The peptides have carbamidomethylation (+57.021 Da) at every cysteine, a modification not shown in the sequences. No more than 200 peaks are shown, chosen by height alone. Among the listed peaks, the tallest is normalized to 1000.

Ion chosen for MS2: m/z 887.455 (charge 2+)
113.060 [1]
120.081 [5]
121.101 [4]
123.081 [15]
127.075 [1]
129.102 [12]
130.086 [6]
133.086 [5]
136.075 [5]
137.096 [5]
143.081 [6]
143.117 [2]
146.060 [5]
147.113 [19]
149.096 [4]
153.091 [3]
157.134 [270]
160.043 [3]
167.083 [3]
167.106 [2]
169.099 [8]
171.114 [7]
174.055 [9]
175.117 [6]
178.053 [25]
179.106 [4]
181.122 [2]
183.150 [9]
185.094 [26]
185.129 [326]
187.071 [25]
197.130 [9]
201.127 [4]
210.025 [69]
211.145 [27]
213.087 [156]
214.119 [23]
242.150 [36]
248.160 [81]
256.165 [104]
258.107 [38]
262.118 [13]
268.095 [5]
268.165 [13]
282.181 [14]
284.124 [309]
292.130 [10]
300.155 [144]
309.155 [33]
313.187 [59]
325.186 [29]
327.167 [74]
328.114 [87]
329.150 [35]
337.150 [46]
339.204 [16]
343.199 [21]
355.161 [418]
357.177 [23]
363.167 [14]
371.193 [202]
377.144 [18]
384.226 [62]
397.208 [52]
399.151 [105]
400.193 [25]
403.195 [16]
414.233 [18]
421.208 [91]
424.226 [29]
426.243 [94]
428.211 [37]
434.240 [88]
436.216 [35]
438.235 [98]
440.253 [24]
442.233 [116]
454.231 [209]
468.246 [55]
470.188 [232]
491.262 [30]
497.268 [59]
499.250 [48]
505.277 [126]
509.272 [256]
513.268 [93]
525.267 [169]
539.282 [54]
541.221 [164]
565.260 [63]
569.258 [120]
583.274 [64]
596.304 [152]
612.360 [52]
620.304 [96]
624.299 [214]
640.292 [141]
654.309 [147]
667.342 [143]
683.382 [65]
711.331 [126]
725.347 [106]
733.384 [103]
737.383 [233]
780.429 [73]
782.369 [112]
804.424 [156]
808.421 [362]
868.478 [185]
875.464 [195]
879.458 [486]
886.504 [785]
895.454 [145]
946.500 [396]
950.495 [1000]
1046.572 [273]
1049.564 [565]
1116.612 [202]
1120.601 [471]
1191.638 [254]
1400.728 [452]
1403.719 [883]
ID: ALADPDAAVAAALDAW(kyn)TK - highly likely, 90%
Explained intensity: 60%
Backbone bonds with an ion: 16 of 17
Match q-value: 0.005
Protein match: Uncharacterized protein (CHLRE_09g405500v5, A0A2K3DF70)
Protein positions: 150-167
Organism: Chlamydomonas reinhardtii
Ions assigned: 129.102 = y1-H2O+, 130.086 = y1-NH3+, 143.081 = internal-AA, 143.117 = internal-AV-CO, 147.113 = y1+, 157.134 = a2+, 171.114 = internal-AV, 185.094 = internal-DP-CO, 185.129 = b2+, 187.071 = internal-AD, 213.087 = internal-DP, 214.119 = internal-AAA, 242.150 = internal-AAV, 248.160 = y2+, 256.165 = b3+, 258.107 = internal-DAA, 262.118 = internal-AW(kyn), 284.124 = internal-ADP, 292.130 = internal-W(kyn)T, 300.155 = internal-LAD, 313.187 = internal-AAVA, 328.114 = internal-DPD, 343.199 = a4+, 355.161 = internal-PDAA, 357.177 = internal-DAAV, 363.167 = internal-AW(kyn)T, 371.193 = b4+, 377.144 = internal-DAW(kyn), 397.208 = internal-LADP, 399.151 = internal-ADPD, 421.208 = y3-NH3+, 438.235 = y3+, 440.253 = a5+, 454.231 = internal-PDAAV, 468.246 = b5+, 491.262 = y4-H2O+, 509.272 = y4+, 525.267 = internal-PDAAVA, 565.260 = b6-H2O+, 583.274 = b6+, 624.299 = y5+, 654.309 = b7+, 725.347 = b8+, 737.383 = y6+, 808.421 = y7+, 879.458 = y8+, 895.454 = b10+, 950.495 = y9+, 1049.564 = y10+, 1120.601 = y11+, 1191.638 = y12+, 1403.719 = y14+

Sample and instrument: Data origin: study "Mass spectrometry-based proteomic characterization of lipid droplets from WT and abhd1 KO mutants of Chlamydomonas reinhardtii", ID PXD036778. The sample under study is from Chlamydomonas reinhardtii. Lipid droplets isolated by sucrose gradient flotation from French-press lysed N-starved cells, detergent and salt washed, trypsin digested, nanoLC-MS/MS on Q Exactive HF, label-free. Experimental condition: material: isolated lipid droplets; treatment: nitrogen starvation; genotype: abhd1-1 knockout. Protein digestion was performed with trypsin. The instrument in this experiment was Q Exactive HF.